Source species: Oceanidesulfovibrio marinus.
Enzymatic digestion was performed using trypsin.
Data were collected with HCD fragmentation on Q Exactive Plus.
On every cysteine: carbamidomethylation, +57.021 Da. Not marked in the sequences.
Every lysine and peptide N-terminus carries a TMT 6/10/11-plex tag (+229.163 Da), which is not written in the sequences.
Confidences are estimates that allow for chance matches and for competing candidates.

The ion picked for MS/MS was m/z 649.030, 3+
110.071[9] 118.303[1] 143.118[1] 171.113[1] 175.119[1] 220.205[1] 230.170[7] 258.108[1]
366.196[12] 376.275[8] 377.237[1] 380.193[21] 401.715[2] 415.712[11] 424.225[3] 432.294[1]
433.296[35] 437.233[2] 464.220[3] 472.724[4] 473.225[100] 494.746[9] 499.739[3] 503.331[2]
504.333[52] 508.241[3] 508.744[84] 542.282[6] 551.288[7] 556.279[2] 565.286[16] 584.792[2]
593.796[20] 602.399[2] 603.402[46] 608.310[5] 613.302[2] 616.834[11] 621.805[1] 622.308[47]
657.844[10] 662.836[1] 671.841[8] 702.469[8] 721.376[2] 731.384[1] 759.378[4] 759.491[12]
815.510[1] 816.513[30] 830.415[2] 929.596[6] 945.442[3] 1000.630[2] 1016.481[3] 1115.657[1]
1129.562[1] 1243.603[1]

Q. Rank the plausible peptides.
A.
  FMGGHADALGGVVAGK - 0.99

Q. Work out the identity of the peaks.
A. [(473.225, "b7^2"), (508.744, "b8^2"), (504.333, "y3"), (622.308, "b11^2"), (603.402, "y4"), (433.296, "y2"), (816.513, "y7"), (380.193, "b5^2"), (593.796, "b10^2"), (565.286, "b9^2"), (759.491, "y6"), (415.712, "b6^2"), (110.071, "immonium H"), (671.841, "b12^2"), (376.275, "y1"), (702.469, "y5"), (230.170, "intact tag"), (929.596, "y8"), (759.378, "b5"), (945.442, "b7"), (499.739, "b8-H2O^2"), (1016.481, "b8"), (464.220, "b7-H2O^2"), (1000.630, "y9"), (613.302, "b11-H2O^2"), (721.376, "b13^2"), (556.279, "b9-H2O^2"), (830.415, "b6"), (584.792, "b10-H2O^2"), (1115.657, "y10"), (731.384, "a5"), (377.237, "b1"), (662.836, "b12-H2O^2"), (1243.603, "b11"), (143.118, "internal-LG-CO"), (1129.562, "b9"), (171.113, "internal-LG"), (258.108, "internal-ADA")]

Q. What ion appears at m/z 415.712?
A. That peak, m/z 415.712, is b6^2: the first 6 residues (FMGGHA), charge 2+.